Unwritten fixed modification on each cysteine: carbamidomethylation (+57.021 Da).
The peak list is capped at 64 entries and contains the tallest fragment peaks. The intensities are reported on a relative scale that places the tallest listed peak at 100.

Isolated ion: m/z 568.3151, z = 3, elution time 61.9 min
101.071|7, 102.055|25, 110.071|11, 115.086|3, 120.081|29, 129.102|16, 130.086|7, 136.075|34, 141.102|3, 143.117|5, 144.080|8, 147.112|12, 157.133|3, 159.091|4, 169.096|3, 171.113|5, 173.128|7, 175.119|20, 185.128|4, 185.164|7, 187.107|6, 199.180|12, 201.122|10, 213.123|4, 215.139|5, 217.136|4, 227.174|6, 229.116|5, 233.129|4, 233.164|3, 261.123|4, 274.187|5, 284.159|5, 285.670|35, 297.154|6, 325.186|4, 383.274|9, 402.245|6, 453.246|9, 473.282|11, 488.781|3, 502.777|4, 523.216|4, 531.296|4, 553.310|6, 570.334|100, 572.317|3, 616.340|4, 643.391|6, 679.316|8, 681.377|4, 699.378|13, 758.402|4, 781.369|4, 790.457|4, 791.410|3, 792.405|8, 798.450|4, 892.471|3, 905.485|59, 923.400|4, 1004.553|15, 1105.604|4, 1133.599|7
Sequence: ILRPYFDVEPAQVR 0.99
Modified residues: none; Formula: C79H123N21O21; Mass error: +1.9 ppm; Bond coverage: 11 of 13; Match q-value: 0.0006; Protein match: Protein YIPF3 (YIPF3, Q9GZM5); Species: Homo sapiens; Stretches of unproven order: P4-Y5
Explained peaks:
101.071|7 immonium Q, 102.055|25 immonium E, 110.071|11 unknown, 115.086|3 unknown, 120.081|29 immonium F, 129.102|16 unknown, 130.086|7 unknown, 136.075|34 immonium Y, 141.102|3 internal PA-CO, 143.117|5 unknown, 144.080|8 unknown, 147.112|12 unknown, 157.133|3 unknown, 159.091|4 unknown, 169.096|3 internal PA, 171.113|5 unknown, 173.128|7 unknown, 175.119|20 y1, 185.128|4 unknown, 185.164|7 unknown, 187.107|6 unknown, 199.180|12 a2, 201.122|10 internal VE-CO, 213.123|4 unknown, 215.139|5 unknown, 217.136|4 unknown, 227.174|6 b2, 229.116|5 internal VE, 233.129|4 internal PY-CO, 233.164|3 unknown, 261.123|4 internal PY, 274.187|5 y2, 284.159|5 unknown, 285.670|35 y5++, 297.154|6 internal PAQ, 325.186|4 unknown, 383.274|9 b3, 402.245|6 y3, 453.246|9 b7++, 473.282|11 y4, 488.781|3 unknown, 502.777|4 b8++, 523.216|4 internal PYFD, 531.296|4 unknown, 553.310|6 y5-NH3, 570.334|100 y5, 572.317|3 unknown, 616.340|4 unknown, 643.391|6 b5, 679.316|8 unknown, 681.377|4 unknown, 699.378|13 y6, 758.402|4 unknown, 781.369|4 unknown, 790.457|4 b6, 791.410|3 unknown, 792.405|8 unknown, 798.450|4 y7, 892.471|3 unknown, 905.485|59 b7, 923.400|4 unknown, 1004.553|15 b8, 1105.604|4 a9, 1133.599|7 b9

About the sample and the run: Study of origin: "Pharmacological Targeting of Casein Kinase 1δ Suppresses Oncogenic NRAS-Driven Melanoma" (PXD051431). Sample source (organism): Homo sapiens. Experimental condition: material: cells; treatment: bait: FLAG-S-USP46; extract: tandem affinity purification (anti-FLAG then S-protein). Peptides were produced with trypsin as the protease. For these measurements the instrument was Q Exactive and fragmentation was done by HCD.